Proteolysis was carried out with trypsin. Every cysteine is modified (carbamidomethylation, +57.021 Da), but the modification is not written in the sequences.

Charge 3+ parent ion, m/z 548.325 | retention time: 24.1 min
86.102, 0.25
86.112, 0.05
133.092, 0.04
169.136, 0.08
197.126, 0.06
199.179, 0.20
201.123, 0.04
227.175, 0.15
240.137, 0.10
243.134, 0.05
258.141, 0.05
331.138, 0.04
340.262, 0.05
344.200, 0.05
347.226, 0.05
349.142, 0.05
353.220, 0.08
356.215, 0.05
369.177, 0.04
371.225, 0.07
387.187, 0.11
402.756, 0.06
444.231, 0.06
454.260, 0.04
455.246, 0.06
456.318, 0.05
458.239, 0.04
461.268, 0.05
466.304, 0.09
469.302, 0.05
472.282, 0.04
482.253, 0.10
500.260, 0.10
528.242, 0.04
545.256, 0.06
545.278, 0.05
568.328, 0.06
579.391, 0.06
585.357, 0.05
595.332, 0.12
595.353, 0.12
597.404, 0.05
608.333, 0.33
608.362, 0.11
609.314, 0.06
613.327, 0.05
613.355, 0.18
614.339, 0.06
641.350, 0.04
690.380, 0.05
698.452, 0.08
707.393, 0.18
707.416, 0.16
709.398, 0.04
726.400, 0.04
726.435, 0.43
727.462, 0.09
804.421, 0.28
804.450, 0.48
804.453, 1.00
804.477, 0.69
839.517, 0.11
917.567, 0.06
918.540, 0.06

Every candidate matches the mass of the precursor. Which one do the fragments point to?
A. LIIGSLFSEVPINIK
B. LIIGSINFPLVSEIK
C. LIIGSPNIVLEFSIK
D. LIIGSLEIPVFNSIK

D fits best.

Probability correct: 0.99
Fragment ions:
199.179 → a(2)
227.175 → b(2)
258.141 → internal IGS
340.262 → b(3)
347.226 → y(3)
356.215 → internal LEI
371.225 → internal IIGS
387.187 → internal GSLE
458.239 → internal PVFN
461.268 → y(4)
466.304 → b(5)-H2O
579.391 → b(6)-H2O
597.404 → b(6)
608.333 → y(5)
690.380 → y(6)-NH3
707.416 → y(6)
726.435 → b(7)
804.453 → y(7)
839.517 → b(8)